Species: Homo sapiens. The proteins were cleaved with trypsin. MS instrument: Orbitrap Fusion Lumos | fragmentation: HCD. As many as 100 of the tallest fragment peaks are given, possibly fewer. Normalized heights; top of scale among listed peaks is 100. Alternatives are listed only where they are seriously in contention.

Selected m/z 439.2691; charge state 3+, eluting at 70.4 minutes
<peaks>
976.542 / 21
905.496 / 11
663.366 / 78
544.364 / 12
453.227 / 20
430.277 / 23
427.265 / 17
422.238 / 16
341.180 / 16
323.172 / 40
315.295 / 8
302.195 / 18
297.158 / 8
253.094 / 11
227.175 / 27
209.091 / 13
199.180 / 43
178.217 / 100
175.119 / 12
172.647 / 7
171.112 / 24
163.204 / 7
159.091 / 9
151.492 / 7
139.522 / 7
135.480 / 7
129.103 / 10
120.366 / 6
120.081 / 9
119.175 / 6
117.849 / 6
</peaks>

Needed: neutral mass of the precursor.
Neutral mass: 1314.785 Da; formula: (m/z − 1.00728) × 3.

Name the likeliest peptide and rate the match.
ILIAK[GG]PIMFR (99%)

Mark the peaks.
120.081 is F immonium; 175.119 is y(1); 199.180 is a(2); 227.175 is b(2); 427.265 is int. IAK[GG]; 453.227 is y(3); 663.366 is y(5); 905.496 is y(6); 976.542 is y(7)